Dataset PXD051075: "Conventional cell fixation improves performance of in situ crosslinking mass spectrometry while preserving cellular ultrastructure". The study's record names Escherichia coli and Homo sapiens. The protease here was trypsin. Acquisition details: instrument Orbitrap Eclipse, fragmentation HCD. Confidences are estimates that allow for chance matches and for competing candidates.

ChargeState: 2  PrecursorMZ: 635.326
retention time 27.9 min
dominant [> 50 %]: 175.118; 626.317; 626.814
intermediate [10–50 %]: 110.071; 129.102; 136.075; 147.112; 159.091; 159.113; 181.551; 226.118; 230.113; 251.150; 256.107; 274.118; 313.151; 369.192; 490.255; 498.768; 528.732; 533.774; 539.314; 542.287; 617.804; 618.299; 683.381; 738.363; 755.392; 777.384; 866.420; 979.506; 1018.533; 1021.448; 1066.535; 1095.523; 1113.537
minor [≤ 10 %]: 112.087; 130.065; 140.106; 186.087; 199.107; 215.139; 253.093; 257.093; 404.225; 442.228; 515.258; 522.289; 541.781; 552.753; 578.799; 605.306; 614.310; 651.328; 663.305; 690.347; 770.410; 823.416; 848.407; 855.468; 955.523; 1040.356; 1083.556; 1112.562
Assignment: WSLQSEAHRR, probability 0.99
PTMs: none; Molecular formula: C54H84N20O16; Calculated monoisotopic mass: 1268.6374 Da; Intensity explained: 54%; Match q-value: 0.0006; Protein: Fascin (FSCN1, Q16658); Residues the ladder does not order: S5-E6, A7-R9
Matched peaks: 175.12 is y1; 539.31 is y4; 755.39 is y6; 442.23 is y7++; 498.77 is y8++; 1083.56 is y9; 542.29 is y9++; 274.12 is b2; 515.26 is b4; 1095.52 is b9; 522.29 is y4-NH3; 651.33 is y5-NH3; 738.36 is y6-NH3; 866.42 is y7-NH3; 979.51 is y8-NH3; 490.26 is y8-NH3++; 1066.54 is y9-NH3; 533.77 is y9-NH3++; 256.11 is b2-H2O; 369.19 is b3-H2O; 626.32 is precursor-H2O++; 626.81 is precursor-NH3++; 110.07 is Imm-H; 112.09 is Imm-R-NH3; 159.09 is Imm-W